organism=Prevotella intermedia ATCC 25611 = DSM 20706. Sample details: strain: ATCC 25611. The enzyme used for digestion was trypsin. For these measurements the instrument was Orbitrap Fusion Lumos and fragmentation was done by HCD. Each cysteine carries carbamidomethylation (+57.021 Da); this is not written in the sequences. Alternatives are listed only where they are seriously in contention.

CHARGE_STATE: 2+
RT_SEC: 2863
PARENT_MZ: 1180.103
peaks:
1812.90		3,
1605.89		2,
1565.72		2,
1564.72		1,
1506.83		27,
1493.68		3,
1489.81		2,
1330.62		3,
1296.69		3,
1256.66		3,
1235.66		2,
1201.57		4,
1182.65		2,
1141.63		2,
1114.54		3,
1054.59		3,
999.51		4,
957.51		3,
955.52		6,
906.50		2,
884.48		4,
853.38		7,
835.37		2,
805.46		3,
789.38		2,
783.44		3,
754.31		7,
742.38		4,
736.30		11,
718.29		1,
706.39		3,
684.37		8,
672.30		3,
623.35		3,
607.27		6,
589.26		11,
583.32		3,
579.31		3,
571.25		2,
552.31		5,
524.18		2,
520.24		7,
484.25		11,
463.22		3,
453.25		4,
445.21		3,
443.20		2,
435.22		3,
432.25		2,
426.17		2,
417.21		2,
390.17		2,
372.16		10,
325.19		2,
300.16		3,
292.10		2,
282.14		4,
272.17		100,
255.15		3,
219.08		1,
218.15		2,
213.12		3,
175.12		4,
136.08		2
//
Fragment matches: 175.12 -> y1 +R, 272.17 -> y2 +P, 484.25 -> y4 +PD, 583.32 -> y5 +V, 684.37 -> y6 +T, 783.44 -> y7 +V, 884.48 -> y8 +T, 955.52 -> y9 +A, 1054.59 -> y10 +V, 1182.65 -> y11 +Q, 1296.69 -> y12 +N, 1506.83 -> y14 +PL, 1605.89 -> y15 +V, 213.12 -> b2 +[+26.0157]-VS, 300.16 -> b3 +S, 463.22 -> b4 +Y, 520.24 -> b5 +G, 607.27 -> b6 +S, 754.31 -> b7 +M[+15.9949], 853.38 -> b8 +V, 255.15 -> y2-NH3, 1489.81 -> y14-NH3, 282.14 -> b3-H2O, 445.21 -> b4-H2O, 589.26 -> b6-H2O, 736.30 -> b7-H2O, 789.38 -> b8-CH4SO, 835.37 -> b8-H2O, 999.51 -> b10-CH4SO, 435.22 -> a4, 292.10 -> internal-GSM[+15.9949], 325.19 -> internal-PLN, 453.25 -> internal-PLNQ, 552.31 -> internal-PLNQV, 623.35 -> internal-PLNQVA, 136.08 -> Imm-Y
Top hit: [+26.0157]-VSSYGSM[+15.9949]VPLNQVATVTVPDPR
How sure: 90%
Theoretical neutral mass: 2358.1889 Da; Cleavages seen: 18 of 21; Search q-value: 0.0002; From protein: Ribosome-recycling factor (frr, A0A0H5B560); Residues: 44-65; Species: Prevotella intermedia; Order not fixed by the main ion series: V1-S2, P9-L10, P19-D20